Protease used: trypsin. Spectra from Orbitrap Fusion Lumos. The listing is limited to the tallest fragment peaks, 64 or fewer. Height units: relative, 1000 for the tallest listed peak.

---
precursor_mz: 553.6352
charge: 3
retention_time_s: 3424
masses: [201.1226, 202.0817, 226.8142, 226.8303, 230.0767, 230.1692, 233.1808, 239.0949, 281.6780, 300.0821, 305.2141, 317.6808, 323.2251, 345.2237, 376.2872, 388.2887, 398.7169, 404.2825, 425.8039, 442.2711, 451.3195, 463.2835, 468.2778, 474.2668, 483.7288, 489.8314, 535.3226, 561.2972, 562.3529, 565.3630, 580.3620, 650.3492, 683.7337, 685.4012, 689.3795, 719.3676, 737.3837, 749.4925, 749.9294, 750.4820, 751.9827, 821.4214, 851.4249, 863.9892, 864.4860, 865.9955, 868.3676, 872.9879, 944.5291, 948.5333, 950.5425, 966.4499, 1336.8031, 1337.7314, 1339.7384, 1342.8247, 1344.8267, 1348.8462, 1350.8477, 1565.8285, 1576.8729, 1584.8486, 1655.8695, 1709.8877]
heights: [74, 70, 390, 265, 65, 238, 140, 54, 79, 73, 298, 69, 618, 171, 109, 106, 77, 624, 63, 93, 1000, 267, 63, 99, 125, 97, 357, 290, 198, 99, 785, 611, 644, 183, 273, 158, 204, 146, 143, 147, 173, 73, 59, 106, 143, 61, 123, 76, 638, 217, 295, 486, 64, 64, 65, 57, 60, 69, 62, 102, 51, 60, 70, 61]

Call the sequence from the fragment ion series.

In neutral form, the 3+ precursor at m/z 553.6352 has a mass of 1657.884 Da.

b ions read from the N-terminal end; the starting point is a proton (1.007):
b1 404.2825: +403.2752 = V with the terminal +304.21
b2 535.3226: +131.0401 = M
b3 650.3492: +115.0266 = D
b4 737.3837: +87.0345 = S
b5 851.4249: +114.0412 = N
b6 966.4499: +115.0250 = D
Last b ion to whole peptide (MH+, less water): 674.43 = a gap of unknown composition

These steps get as far as (tmtpro)-VMDSND<674.43>, leaving the gaps open.

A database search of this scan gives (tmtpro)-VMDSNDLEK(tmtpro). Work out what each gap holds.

674.43: LEK(tmtpro), 674.429 by calculation
Its calculated mass is 1657.884 Da, and the precursor gives 1657.884.

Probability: 99%
Ion assignments: y1+ at 451.32 | y2+ at 580.36 | b1+ at 404.28 | b2+ at 535.32 | b3+ at 650.35 | b4+ at 737.38 | b5+ at 851.42 | b6+ at 966.45 | y2-H2O+ at 562.35 | y2-H2O++ at 281.68 | b4-H2O+ at 719.37 | a1+ at 376.29 | cleaved tag at 305.21